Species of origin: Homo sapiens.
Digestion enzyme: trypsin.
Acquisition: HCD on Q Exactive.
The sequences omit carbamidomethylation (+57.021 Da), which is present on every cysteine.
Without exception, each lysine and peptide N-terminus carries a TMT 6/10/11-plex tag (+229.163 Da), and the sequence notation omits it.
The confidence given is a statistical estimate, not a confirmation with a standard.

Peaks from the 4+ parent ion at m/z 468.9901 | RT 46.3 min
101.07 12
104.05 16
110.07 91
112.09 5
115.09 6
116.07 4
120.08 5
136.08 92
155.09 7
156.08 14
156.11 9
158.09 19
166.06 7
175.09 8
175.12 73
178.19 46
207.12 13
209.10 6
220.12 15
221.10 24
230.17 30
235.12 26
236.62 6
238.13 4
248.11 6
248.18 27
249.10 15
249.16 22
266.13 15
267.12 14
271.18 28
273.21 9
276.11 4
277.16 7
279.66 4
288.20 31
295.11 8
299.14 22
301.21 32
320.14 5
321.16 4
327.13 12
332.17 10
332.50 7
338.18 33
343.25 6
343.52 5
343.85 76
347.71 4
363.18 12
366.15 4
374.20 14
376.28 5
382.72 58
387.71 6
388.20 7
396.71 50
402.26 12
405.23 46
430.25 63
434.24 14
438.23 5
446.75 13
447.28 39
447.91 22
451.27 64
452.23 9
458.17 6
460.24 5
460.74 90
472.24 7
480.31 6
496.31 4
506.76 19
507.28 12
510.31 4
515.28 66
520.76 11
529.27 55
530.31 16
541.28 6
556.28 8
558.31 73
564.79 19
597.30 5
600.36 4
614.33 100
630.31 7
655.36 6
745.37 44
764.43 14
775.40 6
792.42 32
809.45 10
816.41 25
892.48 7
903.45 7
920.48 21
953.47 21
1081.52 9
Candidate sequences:
1) AEQPHQHAMYYLR	0.99
Modified residues: only the fixed ones; Calculated mass: 1871.9304 Da; Matched intensity: 67%; Backbone bonds with an ion: 12 of 12; Measured neutral mass: 1871.931 Da; Residues whose order the peaks leave open: none
Marked peaks: imm(Q) 101.07 | imm(M) 104.05 | imm(H) 110.07 | imm(R-NH3) 112.09 | imm(Y) 136.08 | y1-NH3+ 158.09 | y1+ 175.12 | int. PH-CO 207.12 | int. HA 209.10 | cleaved tag 230.17 | int. PH 235.12 | int. HQ-CO 238.13 | int. YL-CO 249.16 | int. HQ 266.13 | int. MY-CO 267.12 | y2-NH3+ 271.18 | a1+ 273.21 | int. YL 277.16 | y2+ 288.20 | int. MY 295.11 | int. YY-CO 299.14 | b1+ 301.21 | int. YY 327.13 | int. QPH 363.18 | int. AMY 366.15 | b5-H2O++ 387.71 | b5-NH3++ 388.20 | b5++ 396.71 | a2+ 402.26 | b2+ 430.25 | y3-NH3+ 434.24 | y3+ 451.27 | b6-NH3++ 452.23 | int. MYY 458.17 | b6++ 460.74 | b7-NH3++ 520.76 | b7++ 529.27 | a3+ 530.31 | b3-NH3+ 541.28 | b8-NH3++ 556.28 | b3+ 558.31 | b8++ 564.79 | y4-NH3+ 597.30 | y4+ 614.33 | b9++ 630.31 | b4+ 655.36 | y5+ 745.37 | a5+ 764.43 | b5-NH3+ 775.40 | b5+ 792.42 | y6+ 816.41 | a6+ 892.48 | b6-NH3+ 903.45 | b6+ 920.48 | y7+ 953.47 | y8+ 1081.52